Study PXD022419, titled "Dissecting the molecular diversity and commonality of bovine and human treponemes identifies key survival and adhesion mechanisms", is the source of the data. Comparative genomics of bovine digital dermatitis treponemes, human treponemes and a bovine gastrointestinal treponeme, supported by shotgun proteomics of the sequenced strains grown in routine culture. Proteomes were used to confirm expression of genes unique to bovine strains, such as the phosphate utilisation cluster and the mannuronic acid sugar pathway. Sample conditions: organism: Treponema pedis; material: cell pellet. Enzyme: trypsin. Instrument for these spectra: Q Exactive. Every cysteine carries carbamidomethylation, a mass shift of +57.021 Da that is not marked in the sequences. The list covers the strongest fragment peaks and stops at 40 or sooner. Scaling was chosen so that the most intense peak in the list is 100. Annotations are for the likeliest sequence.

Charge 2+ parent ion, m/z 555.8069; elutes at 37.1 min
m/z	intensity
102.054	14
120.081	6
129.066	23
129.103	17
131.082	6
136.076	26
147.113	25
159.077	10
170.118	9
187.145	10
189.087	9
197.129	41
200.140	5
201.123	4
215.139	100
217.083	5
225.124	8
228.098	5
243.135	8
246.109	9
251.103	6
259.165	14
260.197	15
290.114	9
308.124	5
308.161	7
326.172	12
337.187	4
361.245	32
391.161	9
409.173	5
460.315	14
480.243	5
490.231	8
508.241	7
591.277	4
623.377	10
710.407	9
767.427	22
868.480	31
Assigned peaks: a1 (102.054), y1-H2O (129.103), internal TG-CO (131.082), Y immonium (136.076), y1 (147.113), internal TG (159.077), internal VT (201.123), a2 (215.139), b2-H2O (225.124), internal TGS-H2O (228.098), b2 (243.135), internal TGS (246.109), internal SY (251.103), y2 (260.197), internal GSY-H2O (290.114), internal GSY (308.124), b3-H2O (326.172), y3 (361.245), internal TGSY (409.173), y4 (460.315), y5 (623.377), y6 (710.407), y7 (767.427), y8 (868.480)
Putative peptide: EITGSYVTLK
Confidence in the match: 0.99
Calculated mass: 1109.5968 Da
Share of listed intensity explained: 71%
Backbone bonds with an ion: 8 of 9
Protein match: DNA-directed RNA polymerase subunit beta' (rpoC, S5ZS96)
Location: 930-939
Neutral mass: 1109.599 Da
Stretches of unproven order: E1-I2